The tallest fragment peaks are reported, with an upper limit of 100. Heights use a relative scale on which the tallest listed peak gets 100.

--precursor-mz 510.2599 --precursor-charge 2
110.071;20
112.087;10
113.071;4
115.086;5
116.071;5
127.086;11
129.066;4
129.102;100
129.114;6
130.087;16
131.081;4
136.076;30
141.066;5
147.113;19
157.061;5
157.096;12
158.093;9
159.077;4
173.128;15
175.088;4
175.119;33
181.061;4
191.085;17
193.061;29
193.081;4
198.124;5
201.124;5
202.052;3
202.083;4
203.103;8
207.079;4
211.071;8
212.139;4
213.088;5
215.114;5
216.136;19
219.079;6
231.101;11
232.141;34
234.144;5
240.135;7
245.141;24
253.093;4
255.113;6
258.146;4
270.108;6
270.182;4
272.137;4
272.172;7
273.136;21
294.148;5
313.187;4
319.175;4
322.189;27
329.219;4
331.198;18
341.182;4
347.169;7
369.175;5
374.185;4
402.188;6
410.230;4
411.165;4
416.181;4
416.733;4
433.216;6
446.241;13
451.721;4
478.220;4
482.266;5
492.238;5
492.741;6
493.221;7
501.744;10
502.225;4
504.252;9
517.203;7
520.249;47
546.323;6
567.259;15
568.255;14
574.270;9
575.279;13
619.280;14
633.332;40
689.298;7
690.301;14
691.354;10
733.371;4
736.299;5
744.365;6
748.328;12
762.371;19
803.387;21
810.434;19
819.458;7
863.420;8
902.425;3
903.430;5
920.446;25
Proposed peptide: VGTEISNSGR
Est. probability: 0.99
Modified residues: none
Chemical formula: C40H70N14O17
Monoisotopic mass: 1018.5043 Da
Precursor error: +0.9 ppm
Explained intensity: 37%
Backbone bonds with an ion: 9 of 9
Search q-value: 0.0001
Neutral mass: 1018.505 Da
Residues the ladder does not order: none
Peak assignments:
112.09: immonium R-NH3
129.10: a2
129.11: immonium R
157.10: b2
158.09: y1-NH3
175.12: y1
215.11: y2-NH3
232.14: y2
240.14: b3-H2O
258.15: b3
319.18: y3
369.18: b4-H2O
433.22: y4
451.72: y9-H2O²⁺
482.27: b5-H2O
501.74: parent-NH3²⁺
520.25: y5
633.33: y6
744.37: y7-H2O
762.37: y7
863.42: y8
902.43: y9-H2O
920.45: y9

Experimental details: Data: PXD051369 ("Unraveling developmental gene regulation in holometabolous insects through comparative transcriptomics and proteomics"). Sampled organism(s): Bombyx mori. Sample details: material: whole animal; time: egg, freshly laid (white); stage: egg. Enzyme used for proteolysis: trypsin. The measurements used Orbitrap Exploris 480 as the mass spectrometer and HCD for fragmentation.